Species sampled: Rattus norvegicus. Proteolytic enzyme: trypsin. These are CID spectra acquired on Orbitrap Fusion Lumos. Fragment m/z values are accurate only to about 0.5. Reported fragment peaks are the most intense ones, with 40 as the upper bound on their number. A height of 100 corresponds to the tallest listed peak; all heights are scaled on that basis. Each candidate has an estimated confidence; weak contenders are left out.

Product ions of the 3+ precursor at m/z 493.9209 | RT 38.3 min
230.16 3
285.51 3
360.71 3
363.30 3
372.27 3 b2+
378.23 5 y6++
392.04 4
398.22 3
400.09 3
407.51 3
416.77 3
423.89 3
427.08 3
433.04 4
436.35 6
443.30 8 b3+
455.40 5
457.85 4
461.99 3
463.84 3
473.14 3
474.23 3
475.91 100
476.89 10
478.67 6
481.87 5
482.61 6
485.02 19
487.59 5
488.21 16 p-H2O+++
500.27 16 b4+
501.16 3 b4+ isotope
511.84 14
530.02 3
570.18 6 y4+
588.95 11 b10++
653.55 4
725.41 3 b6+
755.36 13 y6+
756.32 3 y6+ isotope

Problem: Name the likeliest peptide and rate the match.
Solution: [+229.1629]-AAAGPQGQHEER
Match probability: 99%
Competing matches: nothing close

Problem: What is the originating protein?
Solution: Microtubule-associated protein 1S (Map1s, P0C5W1), residues 307 to 318.

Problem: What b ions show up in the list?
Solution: b2, b3, b4, b6 and b10.

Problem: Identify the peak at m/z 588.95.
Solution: That's b10++ at m/z 588.95, in other words the first 10 residues (AAAGPQGQHE), charge 2+.

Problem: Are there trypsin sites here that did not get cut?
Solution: Zero missed sites.